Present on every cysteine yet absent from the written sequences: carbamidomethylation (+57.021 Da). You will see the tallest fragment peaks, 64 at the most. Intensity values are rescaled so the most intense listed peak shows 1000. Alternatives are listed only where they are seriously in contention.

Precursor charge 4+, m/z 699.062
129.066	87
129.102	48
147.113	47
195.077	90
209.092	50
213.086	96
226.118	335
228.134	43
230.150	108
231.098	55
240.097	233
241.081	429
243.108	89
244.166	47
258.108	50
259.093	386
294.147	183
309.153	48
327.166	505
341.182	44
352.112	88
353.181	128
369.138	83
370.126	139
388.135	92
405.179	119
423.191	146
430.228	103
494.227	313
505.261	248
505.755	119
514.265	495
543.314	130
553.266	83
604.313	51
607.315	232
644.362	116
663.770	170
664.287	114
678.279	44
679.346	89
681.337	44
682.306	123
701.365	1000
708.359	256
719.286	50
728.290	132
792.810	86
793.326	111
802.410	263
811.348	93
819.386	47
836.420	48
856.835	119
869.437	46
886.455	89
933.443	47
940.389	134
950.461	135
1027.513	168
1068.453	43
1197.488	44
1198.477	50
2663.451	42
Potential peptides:
1. QPSKEEEEEEEEEQLNQTLAEM(ox)K - 0.90
Molecular formula: C113H181N29O51S; Calculated monoisotopic mass: 2792.2182 Da; Intensity explained: 41%; Bond coverage: 9 of 22; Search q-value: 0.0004; Protein: pre-rRNA 2'-O-ribose RNA methyltransferase FTSJ3 (FTSJ3, Q8IY81); Location: 354-376; Measured neutral mass: 2792.219 Da; Order taken from the database: Q1-P2, S3-L15
Matched peaks: 129.102 y1-H2O; 147.113 y1; 209.092 b2-NH3; 226.118 b2; 230.150 y2-CH4SO; 294.147 y2; 370.126 internal EEE-H2O; 388.135 internal EEE; 405.179 y3-H2O; 423.191 y3; 430.228 y4-CH4SO; 494.227 y4; 543.314 y5-CH4SO; 553.266 b5-NH3; 607.315 y5; 644.362 y6-CH4SO; 663.770 b11-H2O++; 682.306 b6-NH3; 708.359 y6; 728.290 b12-H2O++; 792.810 b13-H2O++; 811.348 b7-NH3; 819.386 y7-NH3; 836.420 y7; 856.835 b14-H2O++; 933.443 y8-NH3; 940.389 b8-NH3; 950.461 y8; 1068.453 b9-H2O; 1197.488 b10-H2O; 1198.477 b10-NH3

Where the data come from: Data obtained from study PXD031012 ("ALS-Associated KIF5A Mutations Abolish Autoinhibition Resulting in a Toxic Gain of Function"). The sample analysed here came from Homo sapiens. The study asks how ALS-linked KIF5A mutations causing exon 27 skipping alter the motor protein's function and interactions. V5-tagged wild-type KIF5A or the ALS mutant lacking exon 27 was expressed in a neuroblastoma cell line, immunoprecipitated, and its interacting proteins were identified by LC-MS/MS. The sample: strain: SK-N-AS; material: cell lysate; genotype: V5-KIF5A wild type; treatment: anti-V5 immunoprecipitation; time: 24 h after transfection; extract: V5 immunoprecipitate eluate; method: nanoLC C18, positive mode, DDA, Q Exactive. Proteolysis was carried out with trypsin.